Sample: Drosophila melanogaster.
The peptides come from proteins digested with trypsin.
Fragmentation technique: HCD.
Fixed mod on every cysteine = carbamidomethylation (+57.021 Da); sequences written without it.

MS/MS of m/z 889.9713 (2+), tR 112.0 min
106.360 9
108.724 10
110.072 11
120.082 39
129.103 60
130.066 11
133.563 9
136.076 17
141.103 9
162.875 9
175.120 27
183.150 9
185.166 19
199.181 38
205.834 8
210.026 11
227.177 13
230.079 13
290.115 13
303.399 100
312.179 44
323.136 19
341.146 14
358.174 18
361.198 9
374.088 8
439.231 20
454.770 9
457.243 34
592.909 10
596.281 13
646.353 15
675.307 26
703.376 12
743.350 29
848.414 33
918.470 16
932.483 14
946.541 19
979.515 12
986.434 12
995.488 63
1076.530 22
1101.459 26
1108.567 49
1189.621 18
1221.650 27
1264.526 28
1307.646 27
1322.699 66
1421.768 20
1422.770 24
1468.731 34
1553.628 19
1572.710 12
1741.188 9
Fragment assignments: immonium F at 120.082; y1 at 175.120; b2 at 230.079; b3-NH3 at 341.146; b3 at 358.174; b4-H2O at 439.231; b4 at 457.243; y5 at 646.353; y7 at 848.414; y8 at 995.488; y9 at 1108.567; y10 at 1221.650; y11 at 1322.699; y12 at 1421.768; y12 iso1 at 1422.770
Best match: DNKVTLLFSDEQTLR
Confidence in the match: 99%
Formula: C77H127N21O27
Mass error: +3.9 ppm
Cleavages seen: 9 of 14
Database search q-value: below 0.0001
Observed mass: 1777.928 Da
Residues whose order the peaks leave open: D1-N2, S9-D10, E11-L14